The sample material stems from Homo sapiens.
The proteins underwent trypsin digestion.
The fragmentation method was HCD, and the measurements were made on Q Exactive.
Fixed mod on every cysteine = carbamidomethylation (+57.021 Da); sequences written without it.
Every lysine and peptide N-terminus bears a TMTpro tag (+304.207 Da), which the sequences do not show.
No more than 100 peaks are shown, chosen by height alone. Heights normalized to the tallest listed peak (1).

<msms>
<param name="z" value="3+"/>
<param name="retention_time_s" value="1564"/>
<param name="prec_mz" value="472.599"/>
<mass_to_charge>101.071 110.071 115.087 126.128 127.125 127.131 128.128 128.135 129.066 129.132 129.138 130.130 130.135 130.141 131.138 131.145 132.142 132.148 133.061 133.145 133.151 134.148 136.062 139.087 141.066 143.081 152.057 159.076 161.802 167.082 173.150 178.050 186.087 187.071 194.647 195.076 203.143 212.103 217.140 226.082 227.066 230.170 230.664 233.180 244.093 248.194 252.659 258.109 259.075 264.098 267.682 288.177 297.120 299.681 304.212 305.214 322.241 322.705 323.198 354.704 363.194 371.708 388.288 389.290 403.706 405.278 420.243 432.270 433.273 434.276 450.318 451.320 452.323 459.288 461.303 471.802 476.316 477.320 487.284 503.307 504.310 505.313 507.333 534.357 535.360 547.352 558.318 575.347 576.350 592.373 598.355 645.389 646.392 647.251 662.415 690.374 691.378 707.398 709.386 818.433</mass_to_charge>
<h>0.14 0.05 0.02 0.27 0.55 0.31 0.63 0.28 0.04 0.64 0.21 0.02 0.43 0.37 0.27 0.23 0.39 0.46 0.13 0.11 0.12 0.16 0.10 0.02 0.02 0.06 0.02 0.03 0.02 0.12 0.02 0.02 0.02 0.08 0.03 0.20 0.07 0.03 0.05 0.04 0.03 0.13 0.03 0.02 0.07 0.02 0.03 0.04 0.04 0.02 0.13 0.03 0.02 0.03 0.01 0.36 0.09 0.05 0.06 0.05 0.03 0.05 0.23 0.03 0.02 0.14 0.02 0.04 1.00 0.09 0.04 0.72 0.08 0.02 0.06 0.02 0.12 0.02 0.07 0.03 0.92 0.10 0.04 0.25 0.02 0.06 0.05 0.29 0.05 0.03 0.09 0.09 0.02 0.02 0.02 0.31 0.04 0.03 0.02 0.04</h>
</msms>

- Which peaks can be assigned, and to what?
  451.320: y1 | 598.355: y2 | 299.681: y2(2+) | 433.273: b1 | 504.310: b2 | 575.347: b3 | 690.374: b4 | 818.433: b5 | 534.357: y2-CH4SO | 267.682: y2-CH4SO(2+) | 662.415: y3-CH4SO | 709.386: y3-NH3 | 487.284: b2-NH3 | 558.318: b3-NH3 | 405.278: a1 | 476.316: a2 | 547.352: a3 | 115.087: int AA-CO | 143.081: int AA | 159.076: int AD-CO | 187.071: int AD | 244.093: int DQ | 258.109: int AAD | 101.071: immonium Q | 305.214: cleaved tag | 126.128: reporter ion | 127.125: reporter ion | 127.131: reporter ion | 128.128: reporter ion | 128.135: reporter ion | 129.132: reporter ion | 129.138: reporter ion | 130.130: reporter ion | 130.135: reporter ion | 130.141: reporter ion | 131.138: reporter ion | 131.145: reporter ion | 132.142: reporter ion | 132.148: reporter ion | 133.145: reporter ion | 133.151: reporter ion | 134.148: reporter ion | 434.276: b1 isotope | 452.323: y1 isotope | 477.320: a2 isotope | 505.313: b2 isotope | 535.360: y2-CH4SO isotope | 576.350: b3 isotope | 691.378: b4 isotope

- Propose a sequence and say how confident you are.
  QAADQM(ox)K [0.99]

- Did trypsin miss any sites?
  None present.

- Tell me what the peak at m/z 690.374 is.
  You are looking at b4 at m/z 690.374, which corresponds to the first 4 residues (QAAD), charge 1+.

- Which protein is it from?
  Radixin (RDX, P35241), residues 406 to 412.